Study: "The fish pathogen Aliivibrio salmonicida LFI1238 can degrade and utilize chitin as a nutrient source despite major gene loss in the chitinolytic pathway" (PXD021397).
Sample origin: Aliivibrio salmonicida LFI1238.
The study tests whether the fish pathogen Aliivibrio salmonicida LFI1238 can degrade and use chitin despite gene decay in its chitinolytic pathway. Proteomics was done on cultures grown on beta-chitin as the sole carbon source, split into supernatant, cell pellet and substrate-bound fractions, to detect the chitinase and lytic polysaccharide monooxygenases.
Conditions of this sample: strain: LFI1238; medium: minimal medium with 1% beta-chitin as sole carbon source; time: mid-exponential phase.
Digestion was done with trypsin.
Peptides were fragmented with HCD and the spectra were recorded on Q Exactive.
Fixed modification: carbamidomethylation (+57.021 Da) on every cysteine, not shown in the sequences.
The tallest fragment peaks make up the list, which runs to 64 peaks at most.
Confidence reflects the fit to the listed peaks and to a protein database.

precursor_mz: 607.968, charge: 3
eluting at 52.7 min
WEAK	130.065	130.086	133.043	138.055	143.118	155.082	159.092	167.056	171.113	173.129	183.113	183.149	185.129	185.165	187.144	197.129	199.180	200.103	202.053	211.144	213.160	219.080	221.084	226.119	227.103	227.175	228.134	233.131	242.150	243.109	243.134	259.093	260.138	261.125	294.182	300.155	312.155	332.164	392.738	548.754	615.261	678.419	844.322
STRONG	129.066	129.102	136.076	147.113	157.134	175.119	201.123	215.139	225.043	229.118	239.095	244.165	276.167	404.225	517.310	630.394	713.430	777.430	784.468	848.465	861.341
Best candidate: AGNCSLEEIAM[Oxidation]ILQTR
P(correct): 99%
Other contenders: n/a
PTMs: oxidation on M11; Elemental formula: C74H128N22O27S2; Calculated monoisotopic mass: 1820.8761 Da; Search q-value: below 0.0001
What each peak is: b2 at 129.066 | imm C(cam) at 133.043 | y1 at 175.119 | b3 at 243.109 | y2 at 276.167 | int IAM[Oxidation] at 332.164 | y3 at 404.225 | y4 at 517.310 | y5 at 630.394 | y6-CH4SO at 713.430 | y6 at 777.430 | y7-CH4SO at 784.468 | b8-NH3 at 844.322 | y7 at 848.465 | b8 at 861.341